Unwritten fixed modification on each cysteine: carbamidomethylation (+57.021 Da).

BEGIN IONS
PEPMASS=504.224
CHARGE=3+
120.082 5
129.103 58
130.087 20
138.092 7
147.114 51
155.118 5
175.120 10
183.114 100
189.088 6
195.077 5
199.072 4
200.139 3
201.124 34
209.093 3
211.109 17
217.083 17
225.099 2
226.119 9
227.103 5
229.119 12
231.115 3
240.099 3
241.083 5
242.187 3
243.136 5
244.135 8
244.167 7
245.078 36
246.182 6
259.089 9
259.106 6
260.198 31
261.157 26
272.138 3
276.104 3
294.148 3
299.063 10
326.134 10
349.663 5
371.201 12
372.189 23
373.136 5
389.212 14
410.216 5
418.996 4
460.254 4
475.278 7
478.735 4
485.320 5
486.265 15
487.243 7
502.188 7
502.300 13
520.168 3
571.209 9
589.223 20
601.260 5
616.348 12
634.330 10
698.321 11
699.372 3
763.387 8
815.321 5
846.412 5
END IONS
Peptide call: EVDEQM[Oxidation]M[Oxidation]NIQNK
Assignment confidence: 99%
Mods: oxidation on M6 and oxidation on M7
Explained intensity: 41%
Bonds covered: 7 of 11
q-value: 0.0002
Neutral mass: 1509.650 Da
Matched peaks: [(129.103, "y1-H2O+"), (130.087, "y1-NH3+"), (147.114, "y1+"), (201.124, "a2+"), (211.109, "b2-H2O+"), (229.119, "b2+"), (243.136, "y4-NH3++"), (261.157, "y2+"), (326.134, "b3-H2O+"), (372.189, "y3-NH3+"), (373.136, "internal-DEQ"), (389.212, "y3+"), (502.300, "y4+"), (616.348, "y5+"), (763.387, "y6+"), (846.412, "y7-CH4SO+")]

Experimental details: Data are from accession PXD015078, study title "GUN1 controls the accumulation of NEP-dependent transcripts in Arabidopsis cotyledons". The biological source of the sample is Arabidopsis thaliana. Sample conditions: strain: Col-0; genotype: wild type; material: seedlings (cotyledons); treatment: lincomycin; time: 6 days after sowing; extract: soluble protein fraction. Protein digestion was performed with trypsin. Source instrument: Q Exactive.